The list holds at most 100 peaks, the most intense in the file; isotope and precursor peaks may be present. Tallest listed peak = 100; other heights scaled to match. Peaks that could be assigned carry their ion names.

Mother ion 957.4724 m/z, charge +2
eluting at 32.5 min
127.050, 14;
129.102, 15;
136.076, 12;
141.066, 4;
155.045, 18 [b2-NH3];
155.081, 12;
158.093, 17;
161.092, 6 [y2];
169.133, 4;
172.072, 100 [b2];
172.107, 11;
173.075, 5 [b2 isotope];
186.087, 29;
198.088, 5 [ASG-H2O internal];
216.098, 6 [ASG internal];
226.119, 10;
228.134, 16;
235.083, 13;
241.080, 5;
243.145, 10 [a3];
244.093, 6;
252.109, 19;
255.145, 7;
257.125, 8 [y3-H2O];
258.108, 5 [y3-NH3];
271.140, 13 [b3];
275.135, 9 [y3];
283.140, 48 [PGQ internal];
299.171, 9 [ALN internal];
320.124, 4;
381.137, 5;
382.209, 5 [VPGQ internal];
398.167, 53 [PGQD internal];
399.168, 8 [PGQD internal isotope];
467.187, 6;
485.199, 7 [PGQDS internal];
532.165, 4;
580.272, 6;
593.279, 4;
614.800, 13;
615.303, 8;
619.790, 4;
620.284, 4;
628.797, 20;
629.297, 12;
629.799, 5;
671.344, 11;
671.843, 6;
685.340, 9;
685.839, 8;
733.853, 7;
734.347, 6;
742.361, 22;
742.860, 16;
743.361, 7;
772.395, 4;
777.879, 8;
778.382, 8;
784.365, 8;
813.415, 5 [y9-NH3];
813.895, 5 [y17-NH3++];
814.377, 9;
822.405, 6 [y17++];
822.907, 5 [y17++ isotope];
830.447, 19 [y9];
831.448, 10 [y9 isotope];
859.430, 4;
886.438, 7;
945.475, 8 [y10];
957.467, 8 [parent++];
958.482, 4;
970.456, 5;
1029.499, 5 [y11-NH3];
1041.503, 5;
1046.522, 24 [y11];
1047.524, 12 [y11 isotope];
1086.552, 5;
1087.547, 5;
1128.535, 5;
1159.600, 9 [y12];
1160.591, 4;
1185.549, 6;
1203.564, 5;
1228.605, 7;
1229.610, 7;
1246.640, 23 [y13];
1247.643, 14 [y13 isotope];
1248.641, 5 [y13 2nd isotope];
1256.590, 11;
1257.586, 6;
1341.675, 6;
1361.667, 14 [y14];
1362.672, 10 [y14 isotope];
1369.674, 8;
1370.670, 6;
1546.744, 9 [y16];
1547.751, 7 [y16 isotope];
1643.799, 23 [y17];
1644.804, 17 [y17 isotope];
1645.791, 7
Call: GNVPGQDSLTDRASGALNAA
Certainty: 99%
Close rivals: none in contention
PTMs: none | Theoretical neutral mass: 1912.9239 Da | Precursor error: +3.3 ppm | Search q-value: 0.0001 | Measured neutral mass: 1912.930 Da | Termini: one end was not made by the enzyme

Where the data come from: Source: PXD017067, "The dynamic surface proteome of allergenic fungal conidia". Sample conditions: organism: Alternaria alternata; material: resting conidia. Proteins were digested with trypsin. The instrument used was Q Exactive.